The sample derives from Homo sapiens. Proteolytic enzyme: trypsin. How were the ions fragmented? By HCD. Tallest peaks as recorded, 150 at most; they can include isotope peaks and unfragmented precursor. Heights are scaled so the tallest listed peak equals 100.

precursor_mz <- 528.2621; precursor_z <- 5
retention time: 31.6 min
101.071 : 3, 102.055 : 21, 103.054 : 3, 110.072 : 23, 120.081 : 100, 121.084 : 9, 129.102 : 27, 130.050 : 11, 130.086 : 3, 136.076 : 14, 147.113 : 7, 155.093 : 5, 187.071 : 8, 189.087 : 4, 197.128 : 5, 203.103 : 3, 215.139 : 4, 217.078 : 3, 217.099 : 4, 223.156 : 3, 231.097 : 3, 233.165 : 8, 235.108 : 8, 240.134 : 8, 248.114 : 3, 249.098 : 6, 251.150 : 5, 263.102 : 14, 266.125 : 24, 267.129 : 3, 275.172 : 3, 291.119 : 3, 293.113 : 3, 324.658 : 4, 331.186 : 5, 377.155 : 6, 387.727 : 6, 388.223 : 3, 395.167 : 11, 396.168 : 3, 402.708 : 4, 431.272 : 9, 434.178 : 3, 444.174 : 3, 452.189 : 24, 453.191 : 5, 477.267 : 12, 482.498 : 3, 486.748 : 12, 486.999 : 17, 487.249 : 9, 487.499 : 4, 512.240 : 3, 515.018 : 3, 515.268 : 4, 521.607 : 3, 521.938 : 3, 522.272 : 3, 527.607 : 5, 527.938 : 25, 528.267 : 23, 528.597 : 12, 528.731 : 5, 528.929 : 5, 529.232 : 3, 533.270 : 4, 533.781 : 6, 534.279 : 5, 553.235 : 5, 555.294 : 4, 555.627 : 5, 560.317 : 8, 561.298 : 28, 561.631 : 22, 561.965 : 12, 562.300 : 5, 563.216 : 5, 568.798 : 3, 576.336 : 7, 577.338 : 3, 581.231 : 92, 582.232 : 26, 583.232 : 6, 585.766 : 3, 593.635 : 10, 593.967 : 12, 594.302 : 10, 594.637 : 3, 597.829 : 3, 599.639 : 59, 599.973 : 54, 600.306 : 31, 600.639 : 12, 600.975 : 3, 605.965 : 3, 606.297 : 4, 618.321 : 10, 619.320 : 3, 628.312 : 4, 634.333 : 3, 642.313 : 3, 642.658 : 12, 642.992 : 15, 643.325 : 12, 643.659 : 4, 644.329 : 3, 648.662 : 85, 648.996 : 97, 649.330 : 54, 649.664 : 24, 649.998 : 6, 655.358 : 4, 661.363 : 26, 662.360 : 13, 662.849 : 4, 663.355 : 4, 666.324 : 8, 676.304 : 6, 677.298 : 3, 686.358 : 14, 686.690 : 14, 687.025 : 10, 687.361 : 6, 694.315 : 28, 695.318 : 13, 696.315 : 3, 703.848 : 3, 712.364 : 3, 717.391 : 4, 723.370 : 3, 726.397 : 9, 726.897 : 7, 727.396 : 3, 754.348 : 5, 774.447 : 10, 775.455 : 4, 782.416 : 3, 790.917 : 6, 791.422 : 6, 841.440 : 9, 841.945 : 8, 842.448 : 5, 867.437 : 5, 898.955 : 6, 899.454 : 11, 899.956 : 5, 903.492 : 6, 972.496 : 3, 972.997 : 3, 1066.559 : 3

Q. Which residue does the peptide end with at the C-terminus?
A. That is lysine (K).

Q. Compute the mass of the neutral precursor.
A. 2636.274 Da = 5 × (m/z − 1.00728).

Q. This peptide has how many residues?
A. Its length is 21 residues.

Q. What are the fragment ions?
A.
- 147.113: y1
- 431.272: y3
- 560.317: y4
- 661.363: y5
- 331.186: y5^2
- 774.447: y6
- 387.727: y6^2
- 903.492: y7
- 1066.559: y8
- 533.781: y8^2
- 597.829: y9^2
- 726.397: y11^2
- 790.917: y12^2
- 841.440: y13^2
- 561.298: y13^3
- 898.955: y14^2
- 599.639: y14^3
- 972.496: y15^2
- 648.662: y15^3
- 686.358: y16^3
- 266.125: b2
- 395.167: b3
- 452.189: b4
- 581.231: b5
- 291.119: b5^2
- 694.315: b6
- 129.102: y1-18
- 130.086: y1-17
- 717.391: y11-18^2
- 248.114: b2-18
- 249.098: b2-17
- 377.155: b3-18
- 434.178: b4-18
- 563.216: b5-18
- 676.304: b6-18
- 553.235: a5
- 666.324: a6
- 187.071: internal-EG
- 197.128: internal-IT-18
- 203.103: internal-TE-28
- 215.139: internal-IT
- 231.097: internal-TE
- 235.108: internal-FD-28
- 263.102: internal-FD
- 293.113: internal-YE
- 444.174: internal-QEGE
- 101.071: imm(Q)
- 102.055: imm(E)
- 110.072: imm(H)
- 120.081: imm(F)
- 136.076: imm(Y)
- 121.084: imm(F) iso1
- 267.129: b2 iso1
- 396.168: b3 iso1
- 453.191: b4 iso1
- 534.279: y8^2 iso1
- 561.631: y13^3 iso1
- 561.965: y13^3 iso2
- 562.300: y13^3 iso3
- 582.232: b5 iso1
- 583.232: b5 iso2
- 599.973: y14^3 iso1
- 600.306: y14^3 iso2
- 600.639: y14^3 iso3
- 648.996: y15^3 iso1
- 649.330: y15^3 iso2
- 649.664: y15^3 iso3
- 662.360: y5 iso1
- 686.690: y16^3 iso1
- 687.025: y16^3 iso2
- 687.361: y16^3 iso3
- 695.318: b6 iso1
- 696.315: b6 iso2
- 726.897: y11^2 iso1
- 727.396: y11^2 iso2
- 775.455: y6 iso1
- 791.422: y12^2 iso1
- 841.945: y13^2 iso1
- 842.448: y13^2 iso2
- 899.454: y14^2 iso1
- 899.956: y14^2 iso2
- 972.997: y15^2 iso1

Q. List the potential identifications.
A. HQEGEIFDTEKEKYEITEQRK, secure

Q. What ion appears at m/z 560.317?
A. Assignment for m/z 560.317: y4, i.e. the last 4 residues (EQRK), charge 1+.

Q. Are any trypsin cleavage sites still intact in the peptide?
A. 3, on the C-terminal side of K11, K13 and R20.